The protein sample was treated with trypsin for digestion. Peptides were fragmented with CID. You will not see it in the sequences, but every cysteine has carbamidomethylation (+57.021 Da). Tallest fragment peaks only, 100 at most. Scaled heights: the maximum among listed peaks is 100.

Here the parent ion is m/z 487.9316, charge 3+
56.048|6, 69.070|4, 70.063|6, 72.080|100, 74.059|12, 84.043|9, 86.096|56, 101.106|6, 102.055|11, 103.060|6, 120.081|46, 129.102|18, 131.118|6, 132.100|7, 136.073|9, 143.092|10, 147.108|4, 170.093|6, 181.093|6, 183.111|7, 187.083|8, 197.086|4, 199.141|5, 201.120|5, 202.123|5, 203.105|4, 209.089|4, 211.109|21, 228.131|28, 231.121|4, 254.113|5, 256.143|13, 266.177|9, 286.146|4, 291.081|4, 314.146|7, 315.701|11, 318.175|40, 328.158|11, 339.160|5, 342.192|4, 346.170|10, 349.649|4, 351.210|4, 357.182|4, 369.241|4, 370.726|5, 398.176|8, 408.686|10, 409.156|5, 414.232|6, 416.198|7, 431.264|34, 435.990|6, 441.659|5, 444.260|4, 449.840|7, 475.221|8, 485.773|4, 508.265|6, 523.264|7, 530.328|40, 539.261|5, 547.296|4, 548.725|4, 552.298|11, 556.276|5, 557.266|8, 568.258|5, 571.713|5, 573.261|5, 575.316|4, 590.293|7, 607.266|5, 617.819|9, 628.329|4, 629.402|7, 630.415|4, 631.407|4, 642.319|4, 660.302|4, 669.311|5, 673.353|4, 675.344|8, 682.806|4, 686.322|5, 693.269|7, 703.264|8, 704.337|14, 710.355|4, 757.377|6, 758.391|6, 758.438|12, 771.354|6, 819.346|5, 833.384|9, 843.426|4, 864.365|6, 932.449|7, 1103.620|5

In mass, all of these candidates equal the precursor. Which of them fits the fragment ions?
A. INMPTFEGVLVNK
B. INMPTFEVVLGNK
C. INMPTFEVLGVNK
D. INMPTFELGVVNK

INMPTFEVVLGNK, choice B. Matched b and y ions stand at 10 for A, 14 for B, 12 for C and 10 for D.

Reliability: confident
Fragment matches:
72.08  immonium V
86.10  immonium L/I
120.08  immonium F
318.18  y3
530.33  y5
431.26  y4
228.13  b2
211.11  b2-NH3
129.10  y1-H2O
704.34  b6
74.06  y1²⁺
758.44  y7
552.30  y10²⁺
102.06  immonium E
84.04  immonium E-H2O
617.82  y11²⁺
833.38  b7
557.27  b5
932.45  b8
629.40  y6
101.11  immonium K
70.06  immonium P
414.23  y4-NH3
539.26  b5-H2O
370.73  y7-H2O²⁺
1103.62  y10
199.14  int(VV)
686.32  b6-H2O
673.35  int(PTFEVV)
444.26  y8-H2O²⁺